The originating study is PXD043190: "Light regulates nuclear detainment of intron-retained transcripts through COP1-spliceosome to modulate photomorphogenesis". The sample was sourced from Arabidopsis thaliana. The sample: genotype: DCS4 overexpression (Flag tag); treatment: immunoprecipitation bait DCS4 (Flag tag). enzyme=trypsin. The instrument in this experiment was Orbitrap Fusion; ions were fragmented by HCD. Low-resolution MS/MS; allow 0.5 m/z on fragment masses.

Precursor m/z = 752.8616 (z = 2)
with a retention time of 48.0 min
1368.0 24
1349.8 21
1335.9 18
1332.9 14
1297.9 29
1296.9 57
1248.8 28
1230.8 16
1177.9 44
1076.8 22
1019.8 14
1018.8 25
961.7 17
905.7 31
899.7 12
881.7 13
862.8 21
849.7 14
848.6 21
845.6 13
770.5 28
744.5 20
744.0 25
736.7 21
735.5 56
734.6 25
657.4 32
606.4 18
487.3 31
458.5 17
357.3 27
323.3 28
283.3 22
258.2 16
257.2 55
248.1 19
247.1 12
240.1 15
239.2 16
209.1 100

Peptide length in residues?
It has 14 residues.

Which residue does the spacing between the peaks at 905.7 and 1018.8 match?
Gap: 113.1 | Match: leucine or isoleucine (L/I) | Residue mass: 113.1

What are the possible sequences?
HAGGPWELGLTETH
Confidence in the match: secure, 99%

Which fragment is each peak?
b2+ 209.1; y12+ 1296.9; b7+ 735.5; y2+ 257.2; y6+ 657.4; y4+ 487.3; b9+ 905.7; y12+ M+1 1297.9; y7+ 770.5; b12+ 1248.8; b4+ 323.3; parent-H2O++ 744.0; b10+ 1018.8; y13+ 1368.0; b13+ 1349.8; b7+ M+1 736.7; b8+ 848.6; b3-H2O+ 248.1; b6+ 606.4; b12-H2O+ 1230.8; y2-H2O+ 239.2; b10+ M+1 1019.8; b8+ M+1 849.7; y8-H2O+ 881.7; y8+ 899.7

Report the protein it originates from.
Ferredoxin-dependent glutamate synthase 1, chloroplastic/mitochondrial (GLU1, Q9ZNZ7), residues 1175 to 1188 (not unique: other genes encoding it, 3).

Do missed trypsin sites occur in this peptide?
It has none.

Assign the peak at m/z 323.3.
The signal at m/z 323.3 is annotated b4+: the first 4 residues (HAGG), charge 1+.

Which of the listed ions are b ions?
b2, b4, b6, b7, b8, b9, b10, b12 and b13.